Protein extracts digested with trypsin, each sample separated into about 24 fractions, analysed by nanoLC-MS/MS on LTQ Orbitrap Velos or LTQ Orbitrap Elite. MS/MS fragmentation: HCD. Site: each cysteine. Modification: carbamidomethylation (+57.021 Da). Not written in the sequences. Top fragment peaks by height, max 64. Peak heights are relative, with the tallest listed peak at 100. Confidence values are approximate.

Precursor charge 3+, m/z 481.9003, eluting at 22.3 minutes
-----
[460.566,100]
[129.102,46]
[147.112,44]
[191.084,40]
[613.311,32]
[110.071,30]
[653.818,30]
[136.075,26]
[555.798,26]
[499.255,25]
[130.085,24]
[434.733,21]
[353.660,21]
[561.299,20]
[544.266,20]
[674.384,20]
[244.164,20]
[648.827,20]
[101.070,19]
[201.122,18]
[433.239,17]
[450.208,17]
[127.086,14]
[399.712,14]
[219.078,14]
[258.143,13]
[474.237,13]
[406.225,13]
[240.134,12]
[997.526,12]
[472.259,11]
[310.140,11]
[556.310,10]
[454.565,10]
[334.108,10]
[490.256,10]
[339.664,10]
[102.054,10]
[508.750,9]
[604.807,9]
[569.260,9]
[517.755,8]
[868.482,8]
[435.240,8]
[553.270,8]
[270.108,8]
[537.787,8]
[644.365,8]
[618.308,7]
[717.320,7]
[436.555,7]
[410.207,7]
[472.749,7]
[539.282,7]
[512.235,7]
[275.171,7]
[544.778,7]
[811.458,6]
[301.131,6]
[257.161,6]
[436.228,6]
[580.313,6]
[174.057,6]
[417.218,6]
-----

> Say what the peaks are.
101.070 -> immonium Q, 102.054 -> immonium E, 110.071 -> immonium H, 129.102 -> y1-H2O, 130.085 -> y1-NH3, 147.112 -> y1, 191.084 -> a2, 219.078 -> b2, 257.161 -> y2-H2O, 258.143 -> y2-NH3, 270.108 -> b3-CH4SO, 275.171 -> y2, 334.108 -> b3, 406.225 -> y7++, 433.239 -> y4, 434.733 -> y8++, 436.228 -> int GHLQ, 460.566 -> p-CH4SO+++, 490.256 -> y9-H2O++, 499.255 -> y9++, 512.235 -> b5-CH4SO, 544.266 -> y5-NH3, 555.798 -> y10++, 561.299 -> y5, 604.807 -> y11-NH3++, 613.311 -> y11++, 648.827 -> y12++, 674.384 -> y6

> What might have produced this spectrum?
M(+15.99)ADLEGHLQSAQK
Conf.: 0.99

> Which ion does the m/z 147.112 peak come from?
m/z: 147.112 | Ion: y1 | Description: the last residue (K), charge 1+

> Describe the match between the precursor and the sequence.
The error is -2.3 ppm relative to the theoretical m/z of 481.9014.

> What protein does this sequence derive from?
Golgin subfamily A member 3 (GOLGA3, Q08378), residues 915 to 927.

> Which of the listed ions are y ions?
y1, y2, y4, y5, y6, y7, y8, y9, y10, y11 and y12.